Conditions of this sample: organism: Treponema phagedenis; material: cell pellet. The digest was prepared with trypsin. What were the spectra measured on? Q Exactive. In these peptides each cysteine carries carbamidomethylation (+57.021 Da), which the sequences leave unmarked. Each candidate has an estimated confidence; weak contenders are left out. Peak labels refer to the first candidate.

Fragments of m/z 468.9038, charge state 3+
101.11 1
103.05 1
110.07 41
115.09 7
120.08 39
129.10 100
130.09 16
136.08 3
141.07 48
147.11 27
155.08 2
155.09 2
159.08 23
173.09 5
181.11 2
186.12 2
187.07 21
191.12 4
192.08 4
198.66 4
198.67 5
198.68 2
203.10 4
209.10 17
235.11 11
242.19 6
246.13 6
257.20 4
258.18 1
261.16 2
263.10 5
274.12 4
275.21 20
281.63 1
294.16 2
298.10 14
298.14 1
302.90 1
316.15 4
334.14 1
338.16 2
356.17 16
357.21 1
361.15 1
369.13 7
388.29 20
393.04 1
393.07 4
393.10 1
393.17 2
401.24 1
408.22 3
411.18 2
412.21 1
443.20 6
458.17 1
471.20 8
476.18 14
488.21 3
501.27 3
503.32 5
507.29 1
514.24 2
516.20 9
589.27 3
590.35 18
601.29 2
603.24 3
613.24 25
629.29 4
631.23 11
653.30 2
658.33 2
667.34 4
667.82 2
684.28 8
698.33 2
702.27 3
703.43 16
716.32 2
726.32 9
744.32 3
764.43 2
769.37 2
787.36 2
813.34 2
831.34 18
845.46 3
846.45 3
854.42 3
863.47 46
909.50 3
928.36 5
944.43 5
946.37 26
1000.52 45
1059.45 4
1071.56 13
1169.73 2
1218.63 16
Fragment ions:
immonium K	101.11
immonium H	110.07
immonium F	120.08
y1-H2O+	129.10
y1-NH3+	130.09
y1+	147.11
a2+	159.08
int(AH-CO)	181.11
b2+	187.07
int(AH)	209.10
int(DF-CO)	235.11
int(IK)	242.19
int(CI-CO)	246.13
y2-H2O+	257.20
y2-NH3+	258.18
int(DF)	263.10
int(CI)	274.12
y2+	275.21
int(HC)	298.10
int(ISD-H2O)	298.14
int(ISD)	316.15
b3+	334.14
int(FAH)	356.17
int(DIK)	357.21
int(CIS)	361.15
int(AHC)	369.13
y3+	388.29
int(HCI)	411.18
int(DFAH)	471.20
int(CISD)	476.18
y4+	503.32
int(FAHC)	516.20
y5+	590.35
y11-H2O++	658.33
y11++	667.34
b6+	702.27
y6+	703.43
y7-H2O+	845.46
y7-NH3+	846.45
y7+	863.47
y8+	1000.52
y9+	1071.56
y10+	1218.63
Rank 1: ADFAHCISDIKK (confident)
Calculated monoisotopic mass: 1403.6867 Da
Share of listed intensity explained: 69%
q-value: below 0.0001
Protein match: Elongation factor G (fusA, A0A0B7GUM4)
Measured neutral mass: 1403.690 Da